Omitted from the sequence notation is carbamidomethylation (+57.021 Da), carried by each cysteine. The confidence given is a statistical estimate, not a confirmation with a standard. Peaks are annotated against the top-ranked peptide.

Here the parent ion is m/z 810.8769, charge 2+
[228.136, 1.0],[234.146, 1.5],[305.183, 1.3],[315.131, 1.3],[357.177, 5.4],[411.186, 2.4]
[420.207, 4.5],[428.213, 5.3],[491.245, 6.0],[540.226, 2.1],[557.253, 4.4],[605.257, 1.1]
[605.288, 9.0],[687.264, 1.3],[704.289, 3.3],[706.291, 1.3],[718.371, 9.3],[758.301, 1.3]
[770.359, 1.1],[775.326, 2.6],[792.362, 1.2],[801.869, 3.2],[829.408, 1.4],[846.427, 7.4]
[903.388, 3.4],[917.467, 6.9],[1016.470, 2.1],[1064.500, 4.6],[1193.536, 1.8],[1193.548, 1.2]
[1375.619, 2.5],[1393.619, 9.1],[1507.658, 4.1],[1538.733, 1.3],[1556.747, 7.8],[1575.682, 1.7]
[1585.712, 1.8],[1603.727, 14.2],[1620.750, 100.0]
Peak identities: 234.146 -> y2 +SK | 305.183 -> y3 +A | 420.207 -> y4 +D | 491.245 -> y5 +A | 605.288 -> y6 +N | 718.371 -> y7 +L | 846.427 -> y8 +Q | 917.467 -> y9 +A | 1064.500 -> y10 +M[+15.9949] | 1193.548 -> y11 +E | 1393.619 -> y13 +EA | 1507.658 -> y14 +N | 228.136 -> b2 +LN | 357.177 -> b3 +E | 428.213 -> b4 +A | 557.253 -> b5 +E | 704.289 -> b6 +M[+15.9949] | 775.326 -> b7 +A | 903.388 -> b8 +Q | 1016.470 -> b9 +L | 829.408 -> y8-17 | 1375.619 -> y13-18 | 411.186 -> b4-17 | 540.226 -> b5-17 | 687.264 -> b6-17 | 758.301 -> b7-17 | 801.869 -> precursor-18(2+) | 1620.750 -> precursor | 315.131 -> internal-NEA
First choice: LNEAEM[+15.9949]AQLNADASK (0.99)
Chemical formula: C65H109N19O27S | Monoisotopic mass: 1619.7461 Da | Precursor mass error: -4.2 ppm | Share of listed intensity explained: 86% | Cleavages seen: 13 of 14

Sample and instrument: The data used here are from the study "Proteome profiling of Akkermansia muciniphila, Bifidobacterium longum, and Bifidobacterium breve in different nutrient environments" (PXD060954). This sample is of Akkermansia muciniphila ATCC BAA-835 origin. Sample conditions: strain: ATCC BAA-835; treatment: monoculture; medium: BHI base medium; material: cell pellet; time: 24 h. Digestion enzyme: trypsin. Mass spectrometer: timsTOF Pro.